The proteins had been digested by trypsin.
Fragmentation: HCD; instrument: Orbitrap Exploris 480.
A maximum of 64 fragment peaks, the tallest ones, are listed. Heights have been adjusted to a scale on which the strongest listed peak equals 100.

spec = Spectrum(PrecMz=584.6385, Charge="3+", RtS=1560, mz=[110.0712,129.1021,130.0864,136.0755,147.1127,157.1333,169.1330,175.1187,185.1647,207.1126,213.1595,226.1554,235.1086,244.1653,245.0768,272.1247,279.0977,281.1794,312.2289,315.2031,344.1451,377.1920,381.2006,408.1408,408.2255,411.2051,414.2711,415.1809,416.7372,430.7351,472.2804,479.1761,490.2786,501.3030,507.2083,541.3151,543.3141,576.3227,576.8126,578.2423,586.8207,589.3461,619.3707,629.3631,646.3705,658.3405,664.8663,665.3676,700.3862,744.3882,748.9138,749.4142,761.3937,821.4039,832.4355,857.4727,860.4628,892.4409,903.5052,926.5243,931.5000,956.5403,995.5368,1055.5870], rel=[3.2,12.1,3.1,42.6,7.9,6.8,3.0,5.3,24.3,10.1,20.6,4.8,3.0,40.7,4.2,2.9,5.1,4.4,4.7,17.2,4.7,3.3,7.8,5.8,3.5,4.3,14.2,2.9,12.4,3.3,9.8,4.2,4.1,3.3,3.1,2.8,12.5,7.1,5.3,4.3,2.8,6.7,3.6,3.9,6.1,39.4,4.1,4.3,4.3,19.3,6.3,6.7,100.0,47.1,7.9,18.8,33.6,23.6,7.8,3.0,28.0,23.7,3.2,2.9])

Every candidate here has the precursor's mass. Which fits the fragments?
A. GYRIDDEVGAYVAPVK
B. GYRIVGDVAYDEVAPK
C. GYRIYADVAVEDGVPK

Option B. Tally of matched b and y ions: 4 for A, 18 for B and 4 for C.

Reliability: 99%
Assignments: 129.1021 y1-H2O, 130.0864 y1-NH3, 136.0755 imm. Y, 147.1127 y1, 185.1647 internal-IV-CO, 207.1126 internal-AY-CO, 213.1595 internal-IV, 226.1554 y2-H2O, 235.1086 internal-AY, 244.1653 y2, 245.0768 internal-DE, 272.1247 internal-VGD, 279.0977 internal-YD, 315.2031 y3, 344.1451 internal-DEV, 377.1920 b3, 381.2006 b7++, 408.1408 internal-YDE, 411.2051 y7++, 414.2711 y4, 415.1809 internal-DEVA, 430.7351 b8++, 479.1761 internal-AYDE, 490.2786 b4, 507.2083 internal-YDEV, 543.3141 y5, 589.3461 b5, 646.3705 b6, 658.3405 y6, 761.3937 b7, 821.4039 y7, 860.4628 b8, 892.4409 y8, 903.5052 a9, 931.5000 b9